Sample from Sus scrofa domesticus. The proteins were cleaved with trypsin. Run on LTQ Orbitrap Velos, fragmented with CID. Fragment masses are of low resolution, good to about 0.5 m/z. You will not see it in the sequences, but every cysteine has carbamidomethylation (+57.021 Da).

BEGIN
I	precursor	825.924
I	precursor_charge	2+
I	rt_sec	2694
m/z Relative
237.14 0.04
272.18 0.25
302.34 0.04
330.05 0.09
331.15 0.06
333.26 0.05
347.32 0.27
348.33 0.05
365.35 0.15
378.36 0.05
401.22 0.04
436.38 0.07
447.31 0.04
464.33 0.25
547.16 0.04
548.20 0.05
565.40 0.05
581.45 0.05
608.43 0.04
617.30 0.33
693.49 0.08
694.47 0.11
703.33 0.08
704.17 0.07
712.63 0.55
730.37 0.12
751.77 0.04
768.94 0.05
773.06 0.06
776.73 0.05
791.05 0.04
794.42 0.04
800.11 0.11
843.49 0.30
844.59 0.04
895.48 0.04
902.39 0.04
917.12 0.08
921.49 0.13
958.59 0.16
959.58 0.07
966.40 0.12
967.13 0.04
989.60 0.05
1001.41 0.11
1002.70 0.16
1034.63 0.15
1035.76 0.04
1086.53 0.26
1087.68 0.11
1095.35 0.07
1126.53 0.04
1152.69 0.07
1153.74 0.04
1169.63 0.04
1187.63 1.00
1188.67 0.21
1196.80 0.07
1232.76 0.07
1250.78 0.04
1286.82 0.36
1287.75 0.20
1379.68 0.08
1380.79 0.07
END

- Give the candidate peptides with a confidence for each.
  NIHVTQDLLSEEPR (confident, 99%)

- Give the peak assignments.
  y2 272.18
b3-H2O 347.32
b3 365.35
y3 401.22
a4 436.38
b4-NH3 447.31
b4 464.33
b5-NH3 548.20
b5 565.40
y5 617.30
b6 693.49
y12²⁺ 712.63
y6 730.37
y13²⁺ 768.94
y7 843.49
y7+i 844.59
b8 921.49
y8 958.59
y8+i 959.58
b9 1034.63
b9+i 1035.76
y9 1086.53
y9+i 1087.68
y10-H2O 1169.63
y10 1187.63
y10+i 1188.67
b11-H2O 1232.76
b11 1250.78
y11 1286.82
y11+i 1287.75
b12 1379.68
b12+i 1380.79

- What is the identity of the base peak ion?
  What appears at m/z 1187.63 is y10, namely the last 10 residues (TQDLLSEEPR), charge 1+.

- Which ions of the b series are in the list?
  b3, b4, b5, b6, b8, b9, b11 and b12.